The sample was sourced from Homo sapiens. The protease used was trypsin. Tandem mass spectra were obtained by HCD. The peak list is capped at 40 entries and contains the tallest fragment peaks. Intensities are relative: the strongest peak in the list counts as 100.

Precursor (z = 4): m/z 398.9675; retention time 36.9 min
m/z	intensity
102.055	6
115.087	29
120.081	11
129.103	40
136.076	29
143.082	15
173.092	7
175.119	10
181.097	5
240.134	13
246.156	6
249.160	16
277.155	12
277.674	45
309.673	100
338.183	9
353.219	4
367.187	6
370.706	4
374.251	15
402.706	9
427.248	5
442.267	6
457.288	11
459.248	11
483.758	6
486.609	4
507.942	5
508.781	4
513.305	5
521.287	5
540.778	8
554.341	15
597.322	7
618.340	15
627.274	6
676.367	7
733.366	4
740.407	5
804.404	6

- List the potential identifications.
  AAEKLYLADPM(+15.99)KAR
Probability: 99%
Alternatives: -

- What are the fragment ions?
  175.119 -> y1; 246.156 -> y2; 374.251 -> y3; 521.287 -> y4; 618.340 -> y5; 309.673 -> y5++; 733.366 -> y6; 367.187 -> y6++; 804.404 -> y7; 402.706 -> y7++; 459.248 -> y8++; 540.778 -> y9++; 597.322 -> y10++; 507.942 -> y13+++; 143.082 -> b2; 513.305 -> b5; 676.367 -> b6; 457.288 -> y4-CH4SO; 554.341 -> y5-CH4SO; 277.674 -> y5-CH4SO++; 740.407 -> y7-CH4SO; 370.706 -> y7-CH4SO++; 427.248 -> y8-CH4SO++; 508.781 -> y9-CH4SO++; 115.087 -> a2; 249.160 -> int LY-CO; 277.155 -> int LY; 442.267 -> int AEKL; 102.055 -> immonium E; 136.076 -> immonium Y

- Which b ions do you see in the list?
  b2, b5 and b6.

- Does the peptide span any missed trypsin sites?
  The missed-cleavage count is 2, with no cut after K4 and K12.

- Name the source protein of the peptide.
  Signal recognition particle 9 kDa protein (SRP9, P49458), residues 13 to 26.